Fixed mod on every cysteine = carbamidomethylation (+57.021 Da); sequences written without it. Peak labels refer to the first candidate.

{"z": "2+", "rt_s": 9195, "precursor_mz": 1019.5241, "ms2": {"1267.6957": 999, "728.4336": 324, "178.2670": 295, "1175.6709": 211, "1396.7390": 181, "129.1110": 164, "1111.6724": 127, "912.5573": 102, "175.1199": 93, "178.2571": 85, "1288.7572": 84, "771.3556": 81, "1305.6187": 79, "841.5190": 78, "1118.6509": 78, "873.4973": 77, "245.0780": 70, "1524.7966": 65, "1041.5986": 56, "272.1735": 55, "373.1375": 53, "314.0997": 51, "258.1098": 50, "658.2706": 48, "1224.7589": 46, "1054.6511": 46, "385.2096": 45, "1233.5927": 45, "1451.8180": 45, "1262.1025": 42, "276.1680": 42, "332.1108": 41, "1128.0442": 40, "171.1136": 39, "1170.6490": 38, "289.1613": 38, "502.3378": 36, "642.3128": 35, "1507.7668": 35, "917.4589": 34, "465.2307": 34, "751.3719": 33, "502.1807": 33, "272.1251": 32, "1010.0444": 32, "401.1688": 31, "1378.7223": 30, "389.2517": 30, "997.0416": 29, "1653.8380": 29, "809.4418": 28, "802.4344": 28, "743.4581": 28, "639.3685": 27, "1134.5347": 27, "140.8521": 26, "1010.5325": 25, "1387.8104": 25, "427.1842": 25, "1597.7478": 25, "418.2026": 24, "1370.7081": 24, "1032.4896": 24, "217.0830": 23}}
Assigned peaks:
m/z 175.1199: y1+ +R
m/z 276.1680: y2+ +T
m/z 389.2517: y3+ +I
m/z 502.3378: y4+ +L
m/z 728.4336: y6+ +PE
m/z 841.5190: y7+ +L
m/z 912.5573: y8+ +A
m/z 1041.5986: y9+ +E
m/z 1170.6490: y10+ +E
m/z 1267.6957: y11+ +P
m/z 1396.7390: y12+ +E
m/z 1524.7966: y13+ +Q
m/z 1653.8380: y14+ +E
m/z 171.1136: b2+ +IG
m/z 385.2096: b4+ +VD
m/z 642.3128: b6+ +EQ
m/z 771.3556: b7+ +E
m/z 1378.7223: y12-H2O+
m/z 1507.7668: y13-NH3+
m/z 217.0830: int DE-CO
m/z 245.0780: int DE
m/z 258.1098: int EQ
m/z 272.1251: int GVD
m/z 373.1375: int DEQ
m/z 401.1688: int GVDE
m/z 427.1842: int PEEA
m/z 502.1807: int DEQE
Putative IDs:
* IGVDEQEPEEALPELITR, 0.99
Monoisotopic mass: 2037.0266 Da | Explained intensity: 55% | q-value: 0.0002 | Residues the ladder does not order: I1-G2, V3-D4, P13-E14

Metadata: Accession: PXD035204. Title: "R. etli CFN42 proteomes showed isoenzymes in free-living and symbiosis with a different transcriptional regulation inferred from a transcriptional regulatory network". The sample derives from Rhizobium etli CFN 42. Sample details: strain: CFN42; material: bacteroids from root nodules; setting: symbiosis with Phaseolus vulgaris; time: 18 days post-inoculation. Protein cleavage by trypsin. How were the spectra acquired? On LTQ, using HCD.